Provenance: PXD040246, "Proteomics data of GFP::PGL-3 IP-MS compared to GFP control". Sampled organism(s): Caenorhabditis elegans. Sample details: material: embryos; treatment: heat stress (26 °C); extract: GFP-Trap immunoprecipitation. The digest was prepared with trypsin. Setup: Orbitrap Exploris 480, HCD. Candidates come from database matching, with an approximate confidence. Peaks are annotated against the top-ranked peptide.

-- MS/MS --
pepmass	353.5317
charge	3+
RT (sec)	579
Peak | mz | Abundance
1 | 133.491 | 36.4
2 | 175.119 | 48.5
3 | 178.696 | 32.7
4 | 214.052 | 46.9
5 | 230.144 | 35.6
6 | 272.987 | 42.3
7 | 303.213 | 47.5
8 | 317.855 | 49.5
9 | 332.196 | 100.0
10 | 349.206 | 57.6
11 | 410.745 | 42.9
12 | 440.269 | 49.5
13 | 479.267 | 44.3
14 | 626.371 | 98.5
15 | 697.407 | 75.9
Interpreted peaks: y1 175.119, y2 303.213, y3 440.269, y5 626.371, y6 697.407, y6++ 349.206, y8++ 479.267, parent-CH4SO+++ 332.196
Best hit: TM(ox)IASVHKR - 99%
Modifications: oxidation on M2; Error: +2.8 ppm; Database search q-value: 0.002; Protein: Asparagine synthetase [glutamine-hydrolyzing] (asns-2, Q21463); Neutral mass: 1057.573 Da; Order not fixed by the main ion series: M2-I3, S5-V6